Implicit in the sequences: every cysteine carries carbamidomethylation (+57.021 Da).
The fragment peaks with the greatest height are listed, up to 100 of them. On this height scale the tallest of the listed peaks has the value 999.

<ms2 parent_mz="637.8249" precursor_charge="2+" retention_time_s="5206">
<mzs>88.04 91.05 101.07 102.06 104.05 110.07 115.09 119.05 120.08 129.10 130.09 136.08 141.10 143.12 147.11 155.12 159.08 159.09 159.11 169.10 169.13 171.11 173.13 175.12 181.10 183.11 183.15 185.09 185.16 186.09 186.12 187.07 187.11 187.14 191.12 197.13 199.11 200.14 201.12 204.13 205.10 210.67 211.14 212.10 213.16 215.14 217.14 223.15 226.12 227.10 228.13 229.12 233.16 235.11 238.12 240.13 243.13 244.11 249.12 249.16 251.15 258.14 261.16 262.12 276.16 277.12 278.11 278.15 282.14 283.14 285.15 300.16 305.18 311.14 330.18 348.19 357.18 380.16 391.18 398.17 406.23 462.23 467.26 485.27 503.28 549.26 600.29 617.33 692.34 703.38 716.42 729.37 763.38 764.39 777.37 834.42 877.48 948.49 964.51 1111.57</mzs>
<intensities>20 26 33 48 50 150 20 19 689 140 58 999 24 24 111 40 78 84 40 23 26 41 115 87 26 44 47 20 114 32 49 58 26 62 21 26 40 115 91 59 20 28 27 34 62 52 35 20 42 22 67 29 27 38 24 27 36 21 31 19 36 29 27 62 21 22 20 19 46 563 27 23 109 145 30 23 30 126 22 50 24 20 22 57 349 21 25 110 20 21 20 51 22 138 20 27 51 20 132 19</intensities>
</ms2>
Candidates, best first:
1) YFSIFNPTTGK, probability 99%
Precursor error: +0.8 ppm
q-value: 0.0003
Peak identities:
147.11 → y1
204.13 → y2
305.18 → y3
406.23 → y4
503.28 → y5
617.33 → y6
764.39 → y7
877.48 → y8
964.51 → y9
1111.57 → y10
311.14 → b2
398.17 → b3
129.10 → y1-H2O
130.09 → y1-NH3
186.12 → y2-H2O
187.11 → y2-NH3
485.27 → y5-H2O
600.29 → y6-NH3
380.16 → b3-H2O
283.14 → a2
159.08 → int(TG)
171.11 → int(PT-CO)
173.13 → int(SI-CO)
181.10 → int(PT-H2O)
183.11 → int(SI-H2O)
199.11 → int(PT)
201.12 → int(SI)
212.10 → int(NP)
233.16 → int(IF-CO)
235.11 → int(FS)
261.16 → int(IF)
262.12 → int(FN)
282.14 → int(PTT-H2O)
300.16 → int(PTT)
330.18 → int(FSI-H2O)
348.19 → int(FSI)
357.18 → int(PTTG)
462.23 → int(SIFN)
120.08 → Imm-F
136.08 → Imm-Y

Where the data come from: Sample details: organism: human gut metagenome; material: feces. Enzyme used for proteolysis: trypsin. What were the spectra measured on? Q Exactive HF.